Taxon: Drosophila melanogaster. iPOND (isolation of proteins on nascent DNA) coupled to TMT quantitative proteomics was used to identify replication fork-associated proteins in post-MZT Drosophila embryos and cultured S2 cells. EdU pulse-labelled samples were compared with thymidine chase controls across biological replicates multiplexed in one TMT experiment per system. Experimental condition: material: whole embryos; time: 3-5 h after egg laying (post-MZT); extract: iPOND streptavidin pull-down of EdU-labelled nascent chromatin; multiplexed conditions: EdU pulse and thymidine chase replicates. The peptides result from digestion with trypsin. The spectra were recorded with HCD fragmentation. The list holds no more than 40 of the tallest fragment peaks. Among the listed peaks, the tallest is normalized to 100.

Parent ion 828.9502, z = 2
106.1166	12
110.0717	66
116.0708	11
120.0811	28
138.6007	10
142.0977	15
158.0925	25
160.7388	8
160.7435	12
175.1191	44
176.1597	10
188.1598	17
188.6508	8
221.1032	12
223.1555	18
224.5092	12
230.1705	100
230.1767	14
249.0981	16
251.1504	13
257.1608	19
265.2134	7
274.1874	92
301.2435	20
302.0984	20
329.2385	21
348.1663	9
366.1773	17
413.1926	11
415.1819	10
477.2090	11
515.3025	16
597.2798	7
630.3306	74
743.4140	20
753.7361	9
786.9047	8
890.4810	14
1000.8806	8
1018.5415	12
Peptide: [TMT6plex]-VADDIFQHIDVR - 0.99
Error: +1.5 ppm
Explained intensity: 75%
Backbone bonds with an ion: 8 of 11
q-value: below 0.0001
Precursor neutral mass: 1655.886 Da
Order not fixed by the main ion series: A2-D3, H8-D10
Fragment assignments:
* 110.0717 = Imm-H
* 120.0811 = Imm-F
* 158.0925 = y1-NH3
* 175.1191 = y1
* 223.1555 = internal HI-CO
* 230.1705 = tag ion
* 251.1504 = internal HI
* 257.1608 = y2-NH3
* 274.1874 = y2
* 301.2435 = a1
* 302.0984 = internal ADD
* 329.2385 = b1
* 366.1773 = internal HID
* 413.1926 = internal FQH
* 415.1819 = internal ADDI
* 515.3025 = b3
* 630.3306 = b4
* 743.4140 = b5
* 890.4810 = b6
* 1018.5415 = b7